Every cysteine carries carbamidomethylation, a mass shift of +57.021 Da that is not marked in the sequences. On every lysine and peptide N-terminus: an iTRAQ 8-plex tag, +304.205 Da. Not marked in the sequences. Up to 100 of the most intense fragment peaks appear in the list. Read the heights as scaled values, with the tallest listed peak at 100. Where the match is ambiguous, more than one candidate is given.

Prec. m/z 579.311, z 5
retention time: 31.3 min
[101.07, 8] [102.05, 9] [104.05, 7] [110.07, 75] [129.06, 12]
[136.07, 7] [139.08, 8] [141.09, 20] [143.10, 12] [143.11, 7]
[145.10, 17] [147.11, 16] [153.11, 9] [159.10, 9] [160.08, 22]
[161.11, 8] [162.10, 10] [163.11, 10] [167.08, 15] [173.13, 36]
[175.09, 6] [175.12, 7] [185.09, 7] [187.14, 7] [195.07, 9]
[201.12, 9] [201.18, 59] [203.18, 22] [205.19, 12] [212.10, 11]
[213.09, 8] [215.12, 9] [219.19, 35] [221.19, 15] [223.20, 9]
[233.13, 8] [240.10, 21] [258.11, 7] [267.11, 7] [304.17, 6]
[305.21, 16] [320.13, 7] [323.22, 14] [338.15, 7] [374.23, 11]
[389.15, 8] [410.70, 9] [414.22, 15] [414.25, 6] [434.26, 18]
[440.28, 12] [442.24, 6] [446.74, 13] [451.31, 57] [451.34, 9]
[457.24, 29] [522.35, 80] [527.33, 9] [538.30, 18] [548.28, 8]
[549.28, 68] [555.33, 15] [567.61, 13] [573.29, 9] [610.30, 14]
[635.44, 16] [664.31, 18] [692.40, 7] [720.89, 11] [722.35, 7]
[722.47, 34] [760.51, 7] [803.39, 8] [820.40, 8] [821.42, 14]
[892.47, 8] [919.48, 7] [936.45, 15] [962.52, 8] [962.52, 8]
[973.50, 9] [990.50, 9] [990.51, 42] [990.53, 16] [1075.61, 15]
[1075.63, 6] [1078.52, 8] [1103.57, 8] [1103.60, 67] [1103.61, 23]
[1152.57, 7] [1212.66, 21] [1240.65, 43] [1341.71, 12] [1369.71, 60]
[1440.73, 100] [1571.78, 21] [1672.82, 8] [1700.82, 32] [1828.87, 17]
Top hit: EDDRVAIHEAMEQQTISIAK - confident, 99%
Modified residues: only the fixed ones | Share of listed intensity explained: 57% | Bonds covered: 17 of 19 | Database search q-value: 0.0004 | From protein: DNA replication licensing factor MCM5 (Mcm5, P49718) | Residues: 452-471 | Species: Mus musculus | Measured neutral mass: 2891.519 Da | Order not shown by the fragments: Q14-I16
Peak identities:
451.31  y1
522.35  y2
635.44  y3
722.47  y4
434.26  b1
549.28  b2
664.31  b3
820.40  b4
410.70  b4++
919.48  b5
990.51  b6
1103.60  b7
1240.65  b8
414.22  b8+++
1369.71  b9
457.24  b9+++
1440.73  b10
720.89  b10++
1571.78  b11
1700.82  b12
567.61  b12+++
1828.87  b13
610.30  b13+++
803.39  b4-NH3
973.50  b6-NH3
962.52  a6
1075.61  a7
1212.66  a8
1341.71  a9
1672.82  a12
240.10  internal EQ-H2O
258.11  internal EQ
389.15  internal MEQ
442.24  internal DRVA
101.07  immonium Q
102.05  immonium E
104.05  immonium M
110.07  immonium H

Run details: Species sampled: Mus musculus. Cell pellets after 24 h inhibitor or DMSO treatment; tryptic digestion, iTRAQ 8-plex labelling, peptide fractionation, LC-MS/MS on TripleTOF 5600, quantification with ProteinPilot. Sample details: material: cultured fibroblast cells; time: 24 h treatment; medium: DMEM with 10% fetal bovine serum; mixed in run: normal NIH-3T3 and Ras-transformed NIH-3T3 cells treated with vehicle (DMSO), geldanamycin, PU-H71 or pochoxime A. The proteins underwent trypsin digestion. Analysis was carried out on TripleTOF 5600.